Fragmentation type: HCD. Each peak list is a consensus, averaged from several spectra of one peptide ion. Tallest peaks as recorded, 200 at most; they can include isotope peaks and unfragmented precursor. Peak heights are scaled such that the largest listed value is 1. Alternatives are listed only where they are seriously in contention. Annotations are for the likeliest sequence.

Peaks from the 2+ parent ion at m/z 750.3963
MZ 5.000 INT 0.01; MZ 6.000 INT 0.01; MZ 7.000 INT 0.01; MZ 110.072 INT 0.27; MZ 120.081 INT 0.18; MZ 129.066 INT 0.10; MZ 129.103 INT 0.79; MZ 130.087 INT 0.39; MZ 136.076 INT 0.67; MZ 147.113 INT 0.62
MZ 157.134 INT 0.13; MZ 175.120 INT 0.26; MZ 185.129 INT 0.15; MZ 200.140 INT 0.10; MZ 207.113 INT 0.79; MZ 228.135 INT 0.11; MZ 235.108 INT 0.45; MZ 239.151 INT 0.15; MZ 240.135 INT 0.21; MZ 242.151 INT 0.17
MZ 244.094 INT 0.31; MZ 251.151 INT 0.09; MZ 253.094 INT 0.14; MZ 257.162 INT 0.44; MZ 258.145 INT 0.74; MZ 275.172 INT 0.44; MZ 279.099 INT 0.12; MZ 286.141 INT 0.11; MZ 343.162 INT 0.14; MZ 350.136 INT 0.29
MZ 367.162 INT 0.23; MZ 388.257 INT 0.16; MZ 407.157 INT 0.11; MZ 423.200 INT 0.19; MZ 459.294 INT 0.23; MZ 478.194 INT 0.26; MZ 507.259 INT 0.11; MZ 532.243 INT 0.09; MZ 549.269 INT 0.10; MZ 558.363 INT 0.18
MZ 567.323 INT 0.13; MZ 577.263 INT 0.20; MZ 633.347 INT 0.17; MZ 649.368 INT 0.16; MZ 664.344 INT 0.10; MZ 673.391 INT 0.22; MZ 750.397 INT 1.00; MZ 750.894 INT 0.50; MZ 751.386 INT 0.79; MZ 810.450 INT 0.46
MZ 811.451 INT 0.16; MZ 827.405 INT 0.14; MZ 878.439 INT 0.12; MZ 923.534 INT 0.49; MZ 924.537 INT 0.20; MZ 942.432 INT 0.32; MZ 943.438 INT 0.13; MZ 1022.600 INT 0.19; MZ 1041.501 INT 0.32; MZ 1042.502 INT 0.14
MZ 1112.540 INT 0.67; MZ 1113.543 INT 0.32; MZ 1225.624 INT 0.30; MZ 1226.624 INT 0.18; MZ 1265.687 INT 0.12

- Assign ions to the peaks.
  147.113 y1, 275.172 y2, 388.257 y3, 459.294 y4, 558.363 y5, 673.391 y6, 810.450 y7, 923.534 y8, 1022.600 y9, 1265.687 y11, 633.347 y11^2, 235.108 b2, 350.136 b3, 478.194 b4, 577.263 b5, 827.405 b7, 942.432 b8, 1041.501 b9, 1112.540 b10, 1225.624 b11, 129.103 y1-18, 130.087 y1-17, 257.162 y2-18, 258.145 y2-17, 567.323 y10-17^2, 207.113 a2, 549.269 a5, 750.397 p^2, 157.134 internal AI-28, 185.129 internal AI, 200.140 internal QV-28, 228.135 internal QV, 242.151 internal IQ, 244.094 internal DQ, 251.151 internal LH, 253.094 internal HD, 279.099 internal YD, 286.141 internal DVA, 343.162 internal DQV, 407.157 internal YDQ, 423.200 internal HDVA, 110.072 Imm-H, 136.076 Imm-Y, 750.894 p^2+i, 751.386 p^2+2i, 811.451 y7+i, 924.537 y8+i, 943.438 b8+i, 1042.502 b9+i, 1113.543 b10+i, 1226.624 b11+i

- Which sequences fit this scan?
  1. AYDQVLHDVAIQK - 0.99

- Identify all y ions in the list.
  y1, y2, y3, y4, y5, y6, y7, y8, y9 and y11.

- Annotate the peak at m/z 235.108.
  The identity of the m/z 235.108 peak is b2: the first 2 residues (AY), charge 1+.

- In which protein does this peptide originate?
  1-deoxy-D-xylulose-5-phosphate synthase (dxs, P77488), residues 399 to 411.